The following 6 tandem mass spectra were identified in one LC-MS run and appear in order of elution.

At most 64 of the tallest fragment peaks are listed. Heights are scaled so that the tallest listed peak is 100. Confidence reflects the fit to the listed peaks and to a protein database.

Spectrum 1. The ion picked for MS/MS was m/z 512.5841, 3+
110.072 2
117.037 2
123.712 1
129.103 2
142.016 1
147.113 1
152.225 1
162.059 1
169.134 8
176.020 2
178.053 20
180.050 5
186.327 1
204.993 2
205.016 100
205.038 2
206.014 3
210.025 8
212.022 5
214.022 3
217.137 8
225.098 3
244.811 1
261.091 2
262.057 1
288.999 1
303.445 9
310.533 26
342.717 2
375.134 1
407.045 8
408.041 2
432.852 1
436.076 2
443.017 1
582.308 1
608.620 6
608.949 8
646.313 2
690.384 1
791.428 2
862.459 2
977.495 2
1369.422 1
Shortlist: {"IMENADATSQEKAK": "90%"}
Mods: none
Monoisotopic mass: 1534.7297 Da
Assigned peaks: 129.10 is y1-H2O | 147.11 is y1 | 217.14 is a2 | 646.31 is y12²⁺ | 690.38 is y6 | 791.43 is y7 | 862.46 is y8 | 977.50 is y9

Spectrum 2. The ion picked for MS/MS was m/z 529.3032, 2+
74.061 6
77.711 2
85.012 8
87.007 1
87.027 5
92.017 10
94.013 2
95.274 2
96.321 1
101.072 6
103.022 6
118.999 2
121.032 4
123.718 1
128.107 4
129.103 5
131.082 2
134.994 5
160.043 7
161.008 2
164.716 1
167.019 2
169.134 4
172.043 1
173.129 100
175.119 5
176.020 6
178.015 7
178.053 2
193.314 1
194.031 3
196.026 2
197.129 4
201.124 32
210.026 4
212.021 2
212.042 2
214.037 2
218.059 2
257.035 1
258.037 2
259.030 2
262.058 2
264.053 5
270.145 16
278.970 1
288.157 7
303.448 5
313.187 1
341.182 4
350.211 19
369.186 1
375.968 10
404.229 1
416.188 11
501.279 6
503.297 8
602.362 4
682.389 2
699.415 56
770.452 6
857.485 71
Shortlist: {"TVSAPVVQTR": "99%"}
Mods: none
Monoisotopic mass: 1056.5928 Da
Assigned peaks: 74.06 is a1 | 101.07 is imm Q | 169.13 is int. PV-CO | 173.13 is a2 | 175.12 is y1 | 197.13 is int. PV | 201.12 is b2 | 270.15 is b3-H2O | 288.16 is b3 | 341.18 is b4-H2O | 350.21 is y6²⁺ | 404.23 is y3 | 503.30 is y4 | 602.36 is y5 | 682.39 is y6-NH3 | 699.42 is y6 | 770.45 is y7 | 857.49 is y8

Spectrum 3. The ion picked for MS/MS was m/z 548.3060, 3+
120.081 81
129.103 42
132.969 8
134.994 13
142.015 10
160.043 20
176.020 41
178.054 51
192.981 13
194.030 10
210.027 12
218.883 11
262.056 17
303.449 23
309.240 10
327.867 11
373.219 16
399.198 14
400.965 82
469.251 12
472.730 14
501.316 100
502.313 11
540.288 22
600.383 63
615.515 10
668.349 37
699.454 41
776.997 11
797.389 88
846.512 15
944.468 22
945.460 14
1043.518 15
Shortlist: {"RTPGGAQEFVVPTRK": "99%"}
Mods: none
Monoisotopic mass: 1641.8951 Da
Assigned peaks: 120.08 is imm F | 129.10 is y1-H2O | 399.20 is b8²⁺ | 469.25 is b5 | 472.73 is b9²⁺ | 501.32 is y4 | 540.29 is b6 | 600.38 is y5 | 668.35 is b7 | 699.45 is y6 | 797.39 is b8 | 846.51 is y7 | 944.47 is b9 | 1043.52 is b10

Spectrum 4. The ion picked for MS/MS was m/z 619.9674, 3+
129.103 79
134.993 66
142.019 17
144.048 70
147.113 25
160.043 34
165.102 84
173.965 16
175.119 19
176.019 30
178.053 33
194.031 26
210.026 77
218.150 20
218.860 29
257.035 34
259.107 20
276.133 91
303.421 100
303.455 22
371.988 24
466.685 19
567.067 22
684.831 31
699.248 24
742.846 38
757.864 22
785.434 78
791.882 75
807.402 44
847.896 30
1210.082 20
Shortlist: {"FQVDSETHEPLEVEAK": "90%"}
Mods: none
Monoisotopic mass: 1856.8792 Da
Assigned peaks: 129.10 is y1-H2O | 147.11 is y1 | 218.15 is y2 | 259.11 is b2-NH3 | 276.13 is b2 | 684.83 is y12²⁺ | 785.43 is y7 | 791.88 is y14²⁺ | 847.90 is b15-NH3²⁺

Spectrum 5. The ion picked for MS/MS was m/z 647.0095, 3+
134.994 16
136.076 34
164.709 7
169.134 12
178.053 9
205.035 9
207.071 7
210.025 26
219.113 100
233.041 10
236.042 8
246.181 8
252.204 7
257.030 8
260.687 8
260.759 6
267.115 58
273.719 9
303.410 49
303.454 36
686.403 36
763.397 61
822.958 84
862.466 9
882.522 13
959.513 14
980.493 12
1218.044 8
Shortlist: {"YMPIRFTAPVSSNQTVK": "90%"}
Mods: none
Monoisotopic mass: 1938.0033 Da
Assigned peaks: 136.08 is imm Y | 246.18 is y2 | 267.12 is a2 | 686.40 is int. PIRFTA | 763.40 is y7 | 822.96 is y15²⁺ | 862.47 is y8 | 959.51 is y9 | 980.49 is b8

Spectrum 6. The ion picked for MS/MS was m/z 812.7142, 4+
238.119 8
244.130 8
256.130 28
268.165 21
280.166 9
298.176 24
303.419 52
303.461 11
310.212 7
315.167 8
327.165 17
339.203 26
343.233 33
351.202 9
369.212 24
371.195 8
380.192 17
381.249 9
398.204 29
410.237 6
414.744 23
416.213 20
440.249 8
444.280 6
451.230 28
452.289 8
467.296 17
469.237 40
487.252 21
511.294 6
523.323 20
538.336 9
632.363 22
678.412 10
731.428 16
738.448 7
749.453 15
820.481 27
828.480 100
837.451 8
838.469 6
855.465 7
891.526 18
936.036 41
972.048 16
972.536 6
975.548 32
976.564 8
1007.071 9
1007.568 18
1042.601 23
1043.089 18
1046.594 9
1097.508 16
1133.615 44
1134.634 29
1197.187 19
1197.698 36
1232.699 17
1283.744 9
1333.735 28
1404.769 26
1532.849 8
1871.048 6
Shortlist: {"ATTAAAPVTAPLVAAAPVAAKATVSAFPVTSTPVK": "99%"}
Mods: none
Monoisotopic mass: 3246.8228 Da
Assigned peaks: 244.13 is int. TAA | 256.13 is b3-H2O | 268.17 is int. APV | 280.17 is int. PVT-H2O | 298.18 is int. PVT | 310.21 is int. PLV | 315.17 is int. TAAA | 327.17 is b4-H2O | 339.20 is int. AAPV | 343.23 is y3 | 369.21 is int. APVT | 381.25 is int. APLV | 398.20 is b5-H2O | 414.74 is y8²⁺ | 416.21 is b5 | 444.28 is y4 | 452.29 is int. PLVAA | 467.30 is int. PVAAK | 469.24 is b6-H2O | 487.25 is b6 | 523.32 is int. PLVAAA | 538.34 is int. PVAAKA | 632.36 is y6 | 731.43 is y7 | 828.48 is y8 | 837.45 is b10-H2O | 855.47 is b10 | 936.04 is y19²⁺ | 975.55 is y9 | 1007.07 is y21²⁺ | 1007.57 is y21²⁺ M+1 | 1042.60 is y22²⁺ | 1046.59 is y10 | 1133.62 is y11 | 1197.19 is y25²⁺ | 1197.70 is y25²⁺ M+1 | 1232.70 is y12 | 1333.74 is y13 | 1404.77 is y14 | 1532.85 is y15 | 1871.05 is y19

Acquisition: The specimen is from Drosophila virilis. The study asks how the dosage compensation complex selects X-chromosome binding sites in Drosophila virilis compared with D. melanogaster. FLAG-tagged virilis MSL2 was affinity-purified and its interacting proteins identified by label-free mass spectrometry against FLAG-only control pull-downs, with 4 biological replicates each. FLAG pull-down; on-bead trypsin digestion, reduction, alkylation, desalting; Ultimate 3000 nanoLC, 15 cm ReproSil C18-AQ column, 50-min acetonitrile gradient; Q Exactive HF, data-dependent top-10 acquisition, label-free. Recorded for this sample: treatment: FLAG pull-down of MSL2vir-FLAG; extract: anti-FLAG affinity purification, on-bead tryptic digest. Digestion enzyme: trypsin. Precursors were fragmented using HCD; instrument: Q Exactive HF.